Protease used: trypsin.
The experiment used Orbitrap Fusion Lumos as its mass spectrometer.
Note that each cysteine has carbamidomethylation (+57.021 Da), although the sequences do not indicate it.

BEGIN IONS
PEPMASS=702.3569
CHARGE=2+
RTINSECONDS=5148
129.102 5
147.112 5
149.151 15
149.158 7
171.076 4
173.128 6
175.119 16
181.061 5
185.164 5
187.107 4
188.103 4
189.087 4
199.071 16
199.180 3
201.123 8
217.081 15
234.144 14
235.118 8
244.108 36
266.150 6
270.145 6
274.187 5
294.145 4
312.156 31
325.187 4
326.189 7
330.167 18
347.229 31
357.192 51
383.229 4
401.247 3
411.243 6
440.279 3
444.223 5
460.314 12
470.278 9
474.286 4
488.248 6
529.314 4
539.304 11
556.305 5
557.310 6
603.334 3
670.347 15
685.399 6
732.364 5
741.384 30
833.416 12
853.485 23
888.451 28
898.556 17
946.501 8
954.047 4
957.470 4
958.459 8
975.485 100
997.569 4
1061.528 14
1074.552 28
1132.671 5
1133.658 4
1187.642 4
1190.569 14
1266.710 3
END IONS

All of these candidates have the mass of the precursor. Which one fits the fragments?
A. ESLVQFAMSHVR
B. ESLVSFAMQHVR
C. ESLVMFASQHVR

B. A count of matched b and y ions gives 9 for A, 13 for B and 10 for C.

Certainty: confident
Fragment annotation:
- internal-SL-CO, 173.128
- y1+, 175.119
- internal-VS, 187.107
- a2+, 189.087
- b2-H2O+, 199.071
- internal-SL, 201.123
- b2+, 217.081
- y2+, 274.187
- b3-H2O+, 312.156
- b3+, 330.167
- y3+, 411.243
- y8++, 488.248
- y4+, 539.304
- y5+, 670.347
- y6+, 741.384
- y7+, 888.451
- y8-H2O+, 957.470
- y8-NH3+, 958.459
- y8+, 975.485
- y9+, 1074.552
- y10+, 1187.642